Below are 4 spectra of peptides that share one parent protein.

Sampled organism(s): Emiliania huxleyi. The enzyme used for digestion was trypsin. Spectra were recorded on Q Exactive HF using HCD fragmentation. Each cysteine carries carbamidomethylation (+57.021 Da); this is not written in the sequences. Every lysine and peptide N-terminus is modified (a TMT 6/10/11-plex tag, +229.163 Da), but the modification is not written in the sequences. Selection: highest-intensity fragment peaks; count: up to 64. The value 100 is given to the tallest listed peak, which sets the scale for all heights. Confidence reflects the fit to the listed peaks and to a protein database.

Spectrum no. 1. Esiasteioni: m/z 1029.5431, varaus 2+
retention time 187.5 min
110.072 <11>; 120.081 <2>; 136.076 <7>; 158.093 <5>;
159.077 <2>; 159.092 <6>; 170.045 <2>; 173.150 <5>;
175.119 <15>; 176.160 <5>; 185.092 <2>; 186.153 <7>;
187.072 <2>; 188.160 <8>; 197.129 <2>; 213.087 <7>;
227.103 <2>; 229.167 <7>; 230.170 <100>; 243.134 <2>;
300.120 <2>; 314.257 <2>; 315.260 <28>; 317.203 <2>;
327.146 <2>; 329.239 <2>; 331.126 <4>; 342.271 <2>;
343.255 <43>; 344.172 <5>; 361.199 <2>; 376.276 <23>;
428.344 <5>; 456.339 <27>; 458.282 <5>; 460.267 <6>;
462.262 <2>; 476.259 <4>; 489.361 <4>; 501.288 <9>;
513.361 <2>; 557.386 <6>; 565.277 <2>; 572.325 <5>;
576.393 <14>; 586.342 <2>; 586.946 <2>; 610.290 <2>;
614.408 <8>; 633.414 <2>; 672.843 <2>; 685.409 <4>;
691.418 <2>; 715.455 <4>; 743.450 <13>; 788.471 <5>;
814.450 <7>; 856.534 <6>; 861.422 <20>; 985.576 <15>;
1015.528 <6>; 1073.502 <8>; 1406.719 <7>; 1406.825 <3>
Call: LLTGELEPDAGSGEVWR
Certainty: 0.99
Other contenders: n/a
Fragment annotation:
- 230.17: intact tag
- 343.26: b1
- 315.26: a1
- 456.34: b2
- 861.42: y8
- 175.12: y1
- 985.58: b7
- 743.45: b5
- 1073.50: y10
- 614.41: b4
- 213.09: PD internal
- 856.53: b6
- 557.39: b3
- 159.09: imm W
- 460.27: y3
- 428.34: a2
- 344.17: y2-NH3
- 158.09: y1-NH3
- 715.46: a5
- 331.13: DAGS internal
- 187.07: GE internal
- 159.08: TG internal
- 243.13: EL internal
- 185.09: PD-CO internal
- 361.20: y2
- 227.10: EP internal

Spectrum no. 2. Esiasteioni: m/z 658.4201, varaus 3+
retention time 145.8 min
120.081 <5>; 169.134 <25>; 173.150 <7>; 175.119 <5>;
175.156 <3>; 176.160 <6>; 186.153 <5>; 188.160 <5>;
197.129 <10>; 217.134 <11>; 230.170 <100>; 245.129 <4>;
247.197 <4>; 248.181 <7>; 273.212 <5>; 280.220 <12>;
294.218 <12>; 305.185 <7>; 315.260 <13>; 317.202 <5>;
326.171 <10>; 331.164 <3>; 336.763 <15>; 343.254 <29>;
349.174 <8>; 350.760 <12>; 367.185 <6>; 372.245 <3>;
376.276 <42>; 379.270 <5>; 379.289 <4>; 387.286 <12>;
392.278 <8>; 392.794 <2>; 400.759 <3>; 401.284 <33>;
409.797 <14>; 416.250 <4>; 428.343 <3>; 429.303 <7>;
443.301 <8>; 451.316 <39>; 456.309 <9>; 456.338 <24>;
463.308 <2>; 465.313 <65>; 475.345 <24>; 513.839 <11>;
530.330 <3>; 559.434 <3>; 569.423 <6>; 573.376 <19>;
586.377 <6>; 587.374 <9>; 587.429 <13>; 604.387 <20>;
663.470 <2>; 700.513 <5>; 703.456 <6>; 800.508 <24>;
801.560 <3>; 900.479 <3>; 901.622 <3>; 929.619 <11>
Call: KITQPFPVEVK
Certainty: 0.99
Other contenders: n/a
Fragment annotation:
- 230.17: intact tag
- 465.31: b4++
- 376.28: y1
- 401.28: b3++
- 169.13: PV-CO internal
- 800.51: y5
- 475.35: y2
- 604.39: y3
- 587.43: b1
- 350.76: b2++
- 294.22: b1++
- 929.62: b4
- 217.13: PF-CO internal
- 513.84: b5++
- 326.17: PVE internal
- 197.13: PV internal
- 456.31: b4-H2O++
- 587.37: b6++
- 392.28: b3-H2O++
- 703.46: y4
- 586.38: y3-H2O
- 120.08: imm F
- 700.51: b2
- 245.13: PF internal
- 801.56: b3
- 901.62: a4
- 559.43: a1
- 400.76: y5++

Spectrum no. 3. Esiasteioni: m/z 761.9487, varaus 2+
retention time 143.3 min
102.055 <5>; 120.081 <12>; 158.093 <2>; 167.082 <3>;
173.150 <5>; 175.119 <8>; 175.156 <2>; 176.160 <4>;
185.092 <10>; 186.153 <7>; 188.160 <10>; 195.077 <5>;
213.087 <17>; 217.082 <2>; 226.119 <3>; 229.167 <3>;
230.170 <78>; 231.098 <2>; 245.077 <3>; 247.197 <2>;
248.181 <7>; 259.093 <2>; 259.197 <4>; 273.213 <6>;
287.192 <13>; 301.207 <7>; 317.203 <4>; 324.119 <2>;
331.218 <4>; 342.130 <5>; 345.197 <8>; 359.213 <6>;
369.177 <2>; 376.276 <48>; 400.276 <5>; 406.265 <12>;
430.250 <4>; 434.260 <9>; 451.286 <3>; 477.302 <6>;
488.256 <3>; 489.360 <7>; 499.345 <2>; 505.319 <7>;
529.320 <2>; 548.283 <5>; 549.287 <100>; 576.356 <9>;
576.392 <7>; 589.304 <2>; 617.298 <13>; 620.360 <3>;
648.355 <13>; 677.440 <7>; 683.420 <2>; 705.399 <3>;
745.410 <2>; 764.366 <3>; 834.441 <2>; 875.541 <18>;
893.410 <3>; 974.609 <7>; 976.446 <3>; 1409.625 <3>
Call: GFDVPTTSIK
Certainty: 0.99
Other contenders: n/a
Fragment annotation:
- 549.29: b3
- 230.17: intact tag
- 376.28: y1
- 875.54: y6
- 648.36: b4
- 287.19: b1
- 406.27: a2
- 120.08: imm F
- 434.26: b2
- 576.39: y3
- 974.61: y7
- 489.36: y2
- 677.44: y4
- 259.20: a1
- 620.36: a4
- 745.41: b5

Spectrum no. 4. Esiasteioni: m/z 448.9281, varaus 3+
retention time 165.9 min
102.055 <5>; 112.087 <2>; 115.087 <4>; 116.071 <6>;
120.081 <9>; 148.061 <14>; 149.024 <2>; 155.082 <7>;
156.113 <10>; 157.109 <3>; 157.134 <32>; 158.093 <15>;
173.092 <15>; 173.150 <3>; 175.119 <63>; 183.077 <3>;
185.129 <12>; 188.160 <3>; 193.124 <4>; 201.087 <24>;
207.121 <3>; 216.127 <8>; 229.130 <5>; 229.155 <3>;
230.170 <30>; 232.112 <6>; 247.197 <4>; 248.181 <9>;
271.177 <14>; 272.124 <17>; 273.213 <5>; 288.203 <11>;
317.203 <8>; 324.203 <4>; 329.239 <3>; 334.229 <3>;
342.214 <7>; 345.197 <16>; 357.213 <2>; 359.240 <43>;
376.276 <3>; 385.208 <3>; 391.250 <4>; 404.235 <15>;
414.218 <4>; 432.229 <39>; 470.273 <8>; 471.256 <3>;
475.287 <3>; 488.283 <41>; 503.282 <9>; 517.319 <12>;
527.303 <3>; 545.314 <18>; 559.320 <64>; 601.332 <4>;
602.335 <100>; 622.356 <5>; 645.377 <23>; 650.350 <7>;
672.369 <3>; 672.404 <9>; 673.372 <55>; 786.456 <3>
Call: DSLGALAEAIR
Certainty: 0.99
Other contenders: n/a
Fragment annotation:
- 602.34: b4
- 559.32: y5
- 175.12: y1
- 673.37: b5
- 359.24: y3
- 488.28: y4
- 432.23: b2
- 157.13: AL-CO internal
- 230.17: intact tag
- 201.09: AE internal
- 645.38: a5
- 545.31: b3
- 272.12: AEA internal
- 345.20: b1
- 173.09: AE-CO internal
- 404.24: a2
- 158.09: y1-NH3
- 271.18: y2-NH3
- 185.13: AL internal
- 517.32: a3
- 288.20: y2
- 672.40: y6
- 470.27: y4-H2O
- 317.20: a1
- 342.21: y3-NH3
- 102.06: imm E
- 414.22: b2-H2O
- 527.30: b3-H2O
- 157.11: y1-H2O
- 385.21: ALAE internal
- 786.46: b6
- 183.08: AE-H2O internal
- 471.26: y4-NH3
- 112.09: imm R-NH3

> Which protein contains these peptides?
ABC transporter domain-containing protein (EHUX00137_LOCUS14760, A0A7S3W9T2).

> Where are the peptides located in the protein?
GFDVPTTSIK (265-274), LLTGELEPDAGSGEVWR (744-760), KITQPFPVEVK (816-826), DSLGALAEAIR (961-971).

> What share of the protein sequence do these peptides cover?
covered=49; length=1012 residues; coverage=5%